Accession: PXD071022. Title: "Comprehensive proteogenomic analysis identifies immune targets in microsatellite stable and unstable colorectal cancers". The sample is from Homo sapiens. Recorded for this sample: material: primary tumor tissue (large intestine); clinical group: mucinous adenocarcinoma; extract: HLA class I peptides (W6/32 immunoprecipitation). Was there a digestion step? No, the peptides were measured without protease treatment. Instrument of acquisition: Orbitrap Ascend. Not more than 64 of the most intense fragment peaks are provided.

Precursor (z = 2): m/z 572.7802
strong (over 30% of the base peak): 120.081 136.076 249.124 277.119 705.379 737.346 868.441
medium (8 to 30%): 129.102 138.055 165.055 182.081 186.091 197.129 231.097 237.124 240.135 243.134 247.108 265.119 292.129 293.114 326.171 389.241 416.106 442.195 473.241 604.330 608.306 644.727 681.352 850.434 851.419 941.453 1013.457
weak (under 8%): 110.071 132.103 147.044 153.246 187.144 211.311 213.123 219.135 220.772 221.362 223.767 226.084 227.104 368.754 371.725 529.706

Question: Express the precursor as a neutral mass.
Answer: The neutral mass is 1143.546 Da, from (m/z − 1.00728) × 2.

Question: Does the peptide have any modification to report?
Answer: The answer is no.

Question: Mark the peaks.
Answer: 249.124 -> a2 | 868.441 -> y7 | 120.081 -> immonium F | 277.119 -> b2 | 136.076 -> immonium Y | 705.379 -> y6 | 293.114 -> internal EY | 243.134 -> y2-H2O | 604.330 -> y5 | 850.434 -> y7-H2O | 1013.457 -> b8 | 247.108 -> internal YT-H2O | 265.119 -> internal YT | 851.419 -> y7-NH3 | 389.241 -> y3 | 237.124 -> internal YT-CO | 132.103 -> y1

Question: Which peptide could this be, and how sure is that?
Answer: FEYTSQKEI
Reliability: 0.99

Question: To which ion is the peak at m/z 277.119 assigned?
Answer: m/z 277.119 corresponds to b2, i.e. the first 2 residues (FE), charge 1+.

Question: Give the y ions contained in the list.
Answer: y1, y3, y5, y6 and y7.

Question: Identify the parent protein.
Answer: Polypeptide N-acetylgalactosaminyltransferase 12 (GALNT12, Q8IXK2), residues 488 to 496.